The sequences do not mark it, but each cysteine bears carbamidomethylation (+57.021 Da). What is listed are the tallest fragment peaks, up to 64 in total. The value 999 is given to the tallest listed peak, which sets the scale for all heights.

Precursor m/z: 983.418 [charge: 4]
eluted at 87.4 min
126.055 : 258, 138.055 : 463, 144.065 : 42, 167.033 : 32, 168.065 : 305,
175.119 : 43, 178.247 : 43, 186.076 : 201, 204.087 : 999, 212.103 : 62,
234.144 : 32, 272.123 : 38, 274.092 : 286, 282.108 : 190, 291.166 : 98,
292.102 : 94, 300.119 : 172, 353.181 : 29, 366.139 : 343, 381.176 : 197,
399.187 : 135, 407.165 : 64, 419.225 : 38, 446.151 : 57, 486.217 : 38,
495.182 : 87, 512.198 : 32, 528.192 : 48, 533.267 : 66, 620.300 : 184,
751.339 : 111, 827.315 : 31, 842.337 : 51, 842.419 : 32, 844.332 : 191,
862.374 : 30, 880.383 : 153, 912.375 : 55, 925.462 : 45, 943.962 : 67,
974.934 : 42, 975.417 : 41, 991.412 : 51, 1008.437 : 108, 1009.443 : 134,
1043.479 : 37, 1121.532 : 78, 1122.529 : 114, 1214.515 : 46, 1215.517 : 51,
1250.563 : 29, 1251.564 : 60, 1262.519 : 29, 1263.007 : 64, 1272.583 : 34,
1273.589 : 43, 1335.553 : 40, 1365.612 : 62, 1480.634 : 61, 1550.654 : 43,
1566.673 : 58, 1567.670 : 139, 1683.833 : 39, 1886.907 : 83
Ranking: {"LANLTQGEDQYYLR plus an N-glycan near 2247 Da; its composition is open": "90%"}
Neutral mass: 3929.643 Da
Peak labels: 204.087 is ox HexNAc, 138.055 is ox HexNAc fragment, 366.139 is ox HexHexNAc, 168.065 is ox HexNAc-2H2O, 274.092 is ox NeuAc-H2O, 186.076 is ox HexNAc-H2O, 751.339 is Y3^3+, 292.102 is ox NeuAc, 1886.907 is Y1, 943.962 is Y1^2+, 528.192 is ox Hex2HexNAc, 1273.589 is y10 M+1, 175.119 is y1, 144.065 is ox HexNAc fragment, 1683.833 is Y0, 1043.479 is y8, 1272.583 is y10, 512.198 is ox HexHexNAcFuc, 842.419 is Y0^2+

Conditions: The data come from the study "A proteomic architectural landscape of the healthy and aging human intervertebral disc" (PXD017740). Material from Homo sapiens was analysed. The sample: material: intervertebral disc; extract: 4M guanidine hydrochloride extract, tryptic peptides; fraction: high pH reversed-phase fraction 2. Digestion enzyme: trypsin. Spectra were acquired by HCD fragmentation; the instrument was Orbitrap Fusion Lumos.